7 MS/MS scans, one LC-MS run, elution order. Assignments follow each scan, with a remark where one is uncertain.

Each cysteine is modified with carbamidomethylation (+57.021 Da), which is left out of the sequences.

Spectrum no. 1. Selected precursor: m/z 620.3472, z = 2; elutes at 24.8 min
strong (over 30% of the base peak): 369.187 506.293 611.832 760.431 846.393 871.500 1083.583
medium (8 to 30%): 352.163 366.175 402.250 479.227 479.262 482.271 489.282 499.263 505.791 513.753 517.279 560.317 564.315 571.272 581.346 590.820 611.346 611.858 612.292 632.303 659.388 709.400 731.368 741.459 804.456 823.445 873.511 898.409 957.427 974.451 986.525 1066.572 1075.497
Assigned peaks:
mz,ion
760.431,y8
506.293,y10^2 iso1
873.511,y9
560.317,y6
505.791,y10^2
366.175,b3
659.388,y7
479.262,b4
489.282,y5
Possible sequences:
- VEHLTVAVTGGR at M+1 0.99
Chemical formula: C53H91N17O17
Intensity explained: 26%

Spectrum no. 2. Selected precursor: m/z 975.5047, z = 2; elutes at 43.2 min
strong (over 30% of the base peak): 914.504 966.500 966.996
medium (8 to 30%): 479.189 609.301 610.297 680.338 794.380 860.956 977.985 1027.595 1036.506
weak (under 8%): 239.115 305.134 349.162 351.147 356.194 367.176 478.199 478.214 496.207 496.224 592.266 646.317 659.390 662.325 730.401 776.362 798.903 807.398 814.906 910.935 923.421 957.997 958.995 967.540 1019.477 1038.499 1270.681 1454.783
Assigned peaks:
mz,ion
966.996,precursor-NH3^2
914.504,y10
966.500,precursor-H2O^2
609.301,b5
1036.506,b9
479.189,b4-NH3
680.338,b6
794.380,b7
860.956,y17^2
1027.595,y11
239.115,internal TH
1270.681,y13
923.421,b8
1019.477,b9-NH3
496.207,b4
592.266,b5-NH3
367.176,b3
659.390,y7
776.362,b7-H2O
478.199,b4-H2O
662.325,b6-H2O
349.162,b3-H2O
646.317,b12^2
1454.783,y15
Possible sequences:
- QTHEIANELPSASAAGALR[Methyl] 0.80

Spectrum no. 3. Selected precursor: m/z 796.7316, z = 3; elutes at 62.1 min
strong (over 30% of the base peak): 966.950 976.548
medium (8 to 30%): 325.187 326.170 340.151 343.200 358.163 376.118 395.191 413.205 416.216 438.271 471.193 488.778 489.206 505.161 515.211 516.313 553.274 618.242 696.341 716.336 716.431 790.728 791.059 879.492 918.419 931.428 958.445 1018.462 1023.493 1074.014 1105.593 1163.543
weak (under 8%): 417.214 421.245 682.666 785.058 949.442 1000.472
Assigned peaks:
mz,ion
966.950,y18^2
416.216,y4
791.059,precursor-NH3^3
1074.014,y20^2
438.271,b4-H2O
716.336,y6
1023.493,y19^2
790.728,precursor-H2O^3
553.274,y5
343.200,b3
326.170,b3-NH3
958.445,y18-NH3^2
918.419,y17^2
325.187,b3-H2O
931.428,y8
682.666,y19^3
Possible sequences:
- QITLPSNT[Dehydrated]DFSSLASQYHPDGK 0.10
- QITLPSNTDFS[Dehydrated]SLASQYHPDGK 0.05
- QITLPS[Dehydrated]NTDFSSLASQYHPDGK 0.05
- QITLPSNTDFSS[Dehydrated]LASQYHPDGK 0.05
The fragments leave the site open.

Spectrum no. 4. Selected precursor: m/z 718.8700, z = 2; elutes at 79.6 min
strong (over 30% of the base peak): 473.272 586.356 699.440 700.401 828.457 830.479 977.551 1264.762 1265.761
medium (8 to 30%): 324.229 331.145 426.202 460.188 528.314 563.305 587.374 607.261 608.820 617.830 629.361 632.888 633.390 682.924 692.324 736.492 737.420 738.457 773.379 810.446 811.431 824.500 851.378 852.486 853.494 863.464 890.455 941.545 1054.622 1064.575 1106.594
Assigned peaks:
mz,ion
473.272,y5
830.479,y8
977.551,y9
699.440,y7
586.356,y6
608.820,y11-H2O^2
1106.594,y10
331.145,b3
607.261,b5
460.188,b4
617.830,y11^2
851.378,b7
324.229,internal LLP
Possible sequences:
- AMQEFMLLPTGAK 0.99
Chemical formula: C64H105N15O18S2
Intensity explained: 48%

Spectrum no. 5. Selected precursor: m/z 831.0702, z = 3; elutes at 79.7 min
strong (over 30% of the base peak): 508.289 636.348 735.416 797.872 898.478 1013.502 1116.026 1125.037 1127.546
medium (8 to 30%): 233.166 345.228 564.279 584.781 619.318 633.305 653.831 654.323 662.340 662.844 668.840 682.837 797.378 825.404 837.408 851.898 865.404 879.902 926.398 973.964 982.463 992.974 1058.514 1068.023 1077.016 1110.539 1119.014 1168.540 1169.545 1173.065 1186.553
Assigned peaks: none made
Possible sequences: unassigned

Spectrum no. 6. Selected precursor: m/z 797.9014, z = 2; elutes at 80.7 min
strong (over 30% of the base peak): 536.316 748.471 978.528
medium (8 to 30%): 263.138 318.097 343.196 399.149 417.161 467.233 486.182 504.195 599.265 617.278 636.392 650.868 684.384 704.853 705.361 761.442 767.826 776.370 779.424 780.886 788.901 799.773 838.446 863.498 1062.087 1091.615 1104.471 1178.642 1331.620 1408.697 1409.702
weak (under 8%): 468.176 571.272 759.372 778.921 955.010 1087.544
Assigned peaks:
mz,ion
978.528,y8
536.316,y4
748.471,y6
1091.615,y9
504.195,b5
599.265,b6-H2O
486.182,b5-H2O
788.901,precursor-H2O^2
1178.642,y10
705.361,y12^2 iso1
1409.702,y12 iso1
1408.697,y12
399.149,b4-H2O
617.278,b6
417.161,b4
863.498,y7
704.853,y12^2
Possible sequences:
- SVDDSLN[Deamidated]DLVTFIR 0.99
Chemical formula: C69H111N17O26
Intensity explained: 60%

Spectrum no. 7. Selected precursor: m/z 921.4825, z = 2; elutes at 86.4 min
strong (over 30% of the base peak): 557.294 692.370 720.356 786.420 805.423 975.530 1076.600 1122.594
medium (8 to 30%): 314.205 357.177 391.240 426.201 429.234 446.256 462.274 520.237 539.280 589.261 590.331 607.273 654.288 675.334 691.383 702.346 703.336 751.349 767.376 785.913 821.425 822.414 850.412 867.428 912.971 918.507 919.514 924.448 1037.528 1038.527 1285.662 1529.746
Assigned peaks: none made
Possible sequences: no reliable match

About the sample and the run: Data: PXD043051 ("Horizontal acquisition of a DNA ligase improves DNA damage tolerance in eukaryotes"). Sampled organism(s): Adineta vaga. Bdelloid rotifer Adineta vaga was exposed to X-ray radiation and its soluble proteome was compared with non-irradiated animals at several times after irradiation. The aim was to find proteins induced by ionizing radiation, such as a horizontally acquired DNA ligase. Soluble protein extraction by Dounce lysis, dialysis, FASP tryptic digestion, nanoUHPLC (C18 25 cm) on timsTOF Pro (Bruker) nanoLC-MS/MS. Conditions of this sample: material: whole animal soluble protein extract. Digestion: trypsin. The instrument used was timsTOF Pro.